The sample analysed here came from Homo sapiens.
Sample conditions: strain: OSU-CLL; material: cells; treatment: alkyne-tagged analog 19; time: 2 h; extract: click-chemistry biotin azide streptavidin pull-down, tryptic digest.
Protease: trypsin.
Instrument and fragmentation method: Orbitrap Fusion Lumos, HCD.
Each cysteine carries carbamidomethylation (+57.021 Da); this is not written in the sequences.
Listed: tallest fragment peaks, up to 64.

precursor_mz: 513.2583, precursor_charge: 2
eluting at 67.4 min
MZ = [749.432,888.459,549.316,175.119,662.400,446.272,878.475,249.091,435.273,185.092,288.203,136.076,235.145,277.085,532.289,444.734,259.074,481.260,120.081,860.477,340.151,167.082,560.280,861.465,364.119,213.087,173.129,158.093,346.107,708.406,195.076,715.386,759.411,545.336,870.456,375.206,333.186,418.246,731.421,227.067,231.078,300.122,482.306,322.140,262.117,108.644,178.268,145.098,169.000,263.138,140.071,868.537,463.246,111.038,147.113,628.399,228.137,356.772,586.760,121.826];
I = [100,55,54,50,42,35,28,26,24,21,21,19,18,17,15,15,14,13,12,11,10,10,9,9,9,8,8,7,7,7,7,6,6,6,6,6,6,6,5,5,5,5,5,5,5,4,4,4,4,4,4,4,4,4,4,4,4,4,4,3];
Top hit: M[+15.9949]ESLNFIR - near certain
Modifications: oxidation on M1
Molecular formula: C44H72N12O14S
Theoretical neutral mass: 1024.5012 Da
Mass error: +0.9 ppm
Matched intensity: 58%
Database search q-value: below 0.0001
Protein: B-lymphocyte antigen CD20 (MS4A1, P11836)
Species: Homo sapiens
What each peak is: y6 749.43; y4 549.32; y1 175.12; y5 662.40; y7 878.48; a2 249.09; y3 435.27; y2 288.20; b2 277.09; y4-NH3 532.29; b2-H2O 259.07; prec-CH4SO++ 481.26; imm. F 120.08; b3 364.12; b2-CH4SO 213.09; y1-NH3 158.09; b3-H2O 346.11; LNF internal 375.21; y3-NH3 418.25; y6-H2O 731.42; b3-CH4SO 300.12; NF internal 262.12